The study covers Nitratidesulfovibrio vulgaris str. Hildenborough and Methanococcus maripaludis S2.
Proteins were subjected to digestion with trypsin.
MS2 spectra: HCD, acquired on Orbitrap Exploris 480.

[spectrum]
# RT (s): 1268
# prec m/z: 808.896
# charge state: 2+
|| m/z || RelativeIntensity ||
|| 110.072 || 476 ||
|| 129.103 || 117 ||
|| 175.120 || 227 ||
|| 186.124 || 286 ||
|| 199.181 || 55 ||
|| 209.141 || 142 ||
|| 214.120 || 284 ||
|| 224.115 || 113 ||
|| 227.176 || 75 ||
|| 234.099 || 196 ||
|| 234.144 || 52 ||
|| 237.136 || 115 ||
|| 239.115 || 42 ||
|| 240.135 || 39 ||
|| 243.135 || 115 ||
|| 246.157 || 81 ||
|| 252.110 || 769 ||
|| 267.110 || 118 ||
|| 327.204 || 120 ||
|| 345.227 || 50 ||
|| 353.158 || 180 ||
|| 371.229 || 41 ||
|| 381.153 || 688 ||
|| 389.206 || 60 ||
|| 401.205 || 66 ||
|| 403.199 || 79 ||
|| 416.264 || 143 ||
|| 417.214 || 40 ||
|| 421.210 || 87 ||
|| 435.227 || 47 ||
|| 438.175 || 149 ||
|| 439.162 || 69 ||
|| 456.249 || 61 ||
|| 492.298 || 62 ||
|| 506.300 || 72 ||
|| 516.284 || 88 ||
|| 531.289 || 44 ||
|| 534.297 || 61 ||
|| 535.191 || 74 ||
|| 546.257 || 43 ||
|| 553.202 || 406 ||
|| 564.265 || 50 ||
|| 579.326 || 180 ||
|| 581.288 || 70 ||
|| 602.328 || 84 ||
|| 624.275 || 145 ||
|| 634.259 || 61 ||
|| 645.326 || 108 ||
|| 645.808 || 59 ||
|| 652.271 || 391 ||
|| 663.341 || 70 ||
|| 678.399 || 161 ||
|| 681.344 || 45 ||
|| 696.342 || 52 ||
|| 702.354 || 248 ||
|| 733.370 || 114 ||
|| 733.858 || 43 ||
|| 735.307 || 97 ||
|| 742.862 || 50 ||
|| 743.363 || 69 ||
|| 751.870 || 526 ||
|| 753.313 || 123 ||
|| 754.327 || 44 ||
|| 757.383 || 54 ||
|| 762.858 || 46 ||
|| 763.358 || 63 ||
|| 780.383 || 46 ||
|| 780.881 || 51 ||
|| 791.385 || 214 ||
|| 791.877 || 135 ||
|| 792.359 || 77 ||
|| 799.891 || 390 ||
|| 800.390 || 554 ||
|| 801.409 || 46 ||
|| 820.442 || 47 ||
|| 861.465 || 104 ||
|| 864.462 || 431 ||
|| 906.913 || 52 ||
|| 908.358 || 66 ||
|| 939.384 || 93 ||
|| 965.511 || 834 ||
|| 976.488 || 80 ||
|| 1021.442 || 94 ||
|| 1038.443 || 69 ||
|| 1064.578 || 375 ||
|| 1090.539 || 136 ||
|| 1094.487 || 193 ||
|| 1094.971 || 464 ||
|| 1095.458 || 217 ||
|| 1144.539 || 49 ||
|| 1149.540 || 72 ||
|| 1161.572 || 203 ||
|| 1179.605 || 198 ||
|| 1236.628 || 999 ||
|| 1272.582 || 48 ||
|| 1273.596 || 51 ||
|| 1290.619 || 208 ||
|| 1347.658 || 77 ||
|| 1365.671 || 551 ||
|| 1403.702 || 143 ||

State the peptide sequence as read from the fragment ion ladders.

Precursor record: m/z 808.896 | charge 2+ | neutral mass 1615.777 Da.

y series read C-terminus first; origin at water plus a proton (19.018):
y1 175.120: +156.102 = R
y2 246.157: +71.037 = A
y3 345.227: +99.070 = V
y4 492.298: +147.071 = F
y5 579.326: +87.028 = S
y6 678.399: +99.073 = V
y ion 864.462: +186.063 = a gap that may be W, or A + D, or E + G (this step gives no order)
y ion 965.511: +101.049 = T
y ion 1064.578: +99.067 = V
y ion 1179.605: +115.027 = D
y ion 1236.628: +57.023 = G
y ion 1365.671: +129.043 = E
From the last y ion to the whole peptide (MH+): 251.11 = a gap that may be H + N (this step gives no order)

Here is the b series, read from the N-terminus and starting from a proton (1.007):
b ion 252.110: +251.103 = a gap that may be H + N (this step gives no order)
b ion 381.153: +129.043 = E
b ion 438.175: +57.022 = G
b ion 553.202: +115.027 = D
b ion 652.271: +99.069 = V
b ion 753.313: +101.042 = T
b ion 939.384: +186.071 = a gap that may be W, or A + D, or E + G (this step gives no order)

From these steps alone: [251.103]EGDVT[186.071]VSFVAR.

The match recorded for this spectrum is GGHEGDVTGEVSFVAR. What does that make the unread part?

Gap 251.103 -> GGH (251.102)
Gap 186.071 -> GE (186.064)
Whole peptide: calculated 1615.759 Da, measured 1615.777.

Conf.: very high, 99%
Matched peaks:
110.072 imm(H)
175.120 y1
224.115 a3
234.099 b3-H2O
239.115 internal-HE-CO
246.157 y2
252.110 b3
267.110 internal-HE
345.227 y3
353.158 a4
381.153 b4
438.175 b5
439.162 internal-HEGD
492.298 y4
535.191 b6-H2O
553.202 b6
579.326 y5
624.275 a7
634.259 b7-H2O
652.271 b7
678.399 y6
735.307 b8-H2O
742.862 y14-H2O(2+)
743.363 y14-H2O(2+) iso1
751.870 y14(2+)
753.313 b8
780.383 y15(2+)
780.881 y15(2+) iso1
799.891 precursor-H2O(2+)
800.390 precursor-H2O(2+) iso1
864.462 y8
939.384 b10
965.511 y9
1064.578 y10
1179.605 y11
1236.628 y12
1347.658 y13-H2O
1365.671 y13
Likely interfering peptide: NVLEANDKMADQLR [z=2] - b2 214.120, b3 327.204, y3 416.264, b4 456.249, y4 531.289, y5 602.328, y6 733.370, y7 861.465, y8 976.488, y9 1090.539, y10 1161.572, y11 1290.619, y12 1403.702